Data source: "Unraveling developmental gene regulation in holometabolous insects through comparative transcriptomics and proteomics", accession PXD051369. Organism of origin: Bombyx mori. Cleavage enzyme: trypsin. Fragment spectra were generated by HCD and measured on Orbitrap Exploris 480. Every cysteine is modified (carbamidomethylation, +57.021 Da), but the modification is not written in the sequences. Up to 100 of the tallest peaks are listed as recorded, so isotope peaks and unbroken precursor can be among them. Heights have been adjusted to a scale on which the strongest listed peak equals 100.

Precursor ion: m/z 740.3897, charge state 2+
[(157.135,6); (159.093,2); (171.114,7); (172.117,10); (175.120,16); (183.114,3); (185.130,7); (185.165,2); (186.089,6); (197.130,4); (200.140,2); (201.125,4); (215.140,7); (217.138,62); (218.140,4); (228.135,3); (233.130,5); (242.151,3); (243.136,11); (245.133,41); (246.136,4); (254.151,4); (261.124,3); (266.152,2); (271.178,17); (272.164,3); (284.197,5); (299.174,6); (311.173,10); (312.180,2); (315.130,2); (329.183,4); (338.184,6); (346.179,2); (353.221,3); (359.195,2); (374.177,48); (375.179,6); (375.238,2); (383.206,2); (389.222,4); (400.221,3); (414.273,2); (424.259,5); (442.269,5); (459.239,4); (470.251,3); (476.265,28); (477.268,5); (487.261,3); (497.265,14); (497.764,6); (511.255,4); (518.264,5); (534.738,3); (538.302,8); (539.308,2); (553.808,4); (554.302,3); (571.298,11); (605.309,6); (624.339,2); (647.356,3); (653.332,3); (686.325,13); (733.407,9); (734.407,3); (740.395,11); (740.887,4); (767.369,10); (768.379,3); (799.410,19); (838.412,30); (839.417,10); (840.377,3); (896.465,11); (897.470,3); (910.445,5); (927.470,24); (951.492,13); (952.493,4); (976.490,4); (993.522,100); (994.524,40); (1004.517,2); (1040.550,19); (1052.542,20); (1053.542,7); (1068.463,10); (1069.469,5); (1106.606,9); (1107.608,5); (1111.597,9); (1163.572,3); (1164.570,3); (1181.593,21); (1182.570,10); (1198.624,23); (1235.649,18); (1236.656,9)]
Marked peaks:
y1	175.120
y4	476.265
y5	605.309
y6	733.407
y7	896.465
y8	993.522
y8^2+	497.265
y9	1106.606
y9^2+	553.808
y10	1235.649
b2	245.133
b3	374.177
b4	487.261
b8	1004.517
b11^2+	653.332
y4-17	459.239
y8-17	976.490
a2	217.138
a3	346.179
p^2+	740.395
int(IE-28)	215.140
int(PY-28)	233.130
int(IE)	243.136
int(PY)	261.124
int(PYK)	389.222
int(PYKE)	518.264
a2 M+1	218.140
b2 M+1	246.136
b3 M+1	375.179
y4 M+1	477.268
y8^2+ M+1	497.764
y6 M+1	734.407
y7 M+1	897.470
y8 M+1	994.524
y9 M+1	1107.608
y10 M+1	1236.656
Matches:
  MIELPYKEPGFR - almost certain, 99%
Modifications: none | Formula: C69H106N16O18S | Calculated monoisotopic mass: 1478.7592 Da | Error: +3.8 ppm | Intensity explained: 53% | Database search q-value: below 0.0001